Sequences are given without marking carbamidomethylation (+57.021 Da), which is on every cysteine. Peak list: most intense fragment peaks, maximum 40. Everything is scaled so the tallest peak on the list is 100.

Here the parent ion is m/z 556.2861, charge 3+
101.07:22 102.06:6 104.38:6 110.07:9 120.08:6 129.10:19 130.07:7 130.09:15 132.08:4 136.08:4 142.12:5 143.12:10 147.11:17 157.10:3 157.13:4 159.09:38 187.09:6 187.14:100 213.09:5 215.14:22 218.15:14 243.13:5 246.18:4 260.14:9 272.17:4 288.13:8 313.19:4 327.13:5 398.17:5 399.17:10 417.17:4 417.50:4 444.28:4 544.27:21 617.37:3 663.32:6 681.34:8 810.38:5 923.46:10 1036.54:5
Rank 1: TLETWLLEHPNDAK
Posterior probability: 0.99
Modifications: none | Formula: C75H115N19O24 | Monoisotopic mass: 1665.8362 Da | Precursor error: +0.1 ppm | Matched intensity: 73% | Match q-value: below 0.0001 | Protein match: DNA gyrase subunit B (gyrB, A0ABR4RHH0) | Location: 370-383 | Taxon: Bordetella bronchiseptica
Peaks accounted for: 187.14 -> a2; 159.09 -> immonium W; 215.14 -> b2; 544.27 -> y5; 129.10 -> y1-H2O; 147.11 -> y1; 130.09 -> y1-NH3; 218.15 -> y2; 923.46 -> y8; 260.14 -> int(TW-CO); 110.07 -> immonium H; 288.13 -> int(TW); 681.34 -> y6; 102.06 -> immonium E; 663.32 -> y6-H2O; 243.13 -> int(LE); 810.38 -> y7; 398.17 -> int(PNDA); 1036.54 -> y9; 327.13 -> int(PND)

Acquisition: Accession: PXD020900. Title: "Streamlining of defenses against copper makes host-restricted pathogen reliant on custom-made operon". Material from Bordetella bronchiseptica was analysed. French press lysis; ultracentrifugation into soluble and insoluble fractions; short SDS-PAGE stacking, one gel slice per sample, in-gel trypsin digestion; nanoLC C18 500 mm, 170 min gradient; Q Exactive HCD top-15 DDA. Conditions of this sample: material: cells; medium: Stainer-Scholte medium. Protease: trypsin. The mass spectrometer used for acquisition was Q Exactive.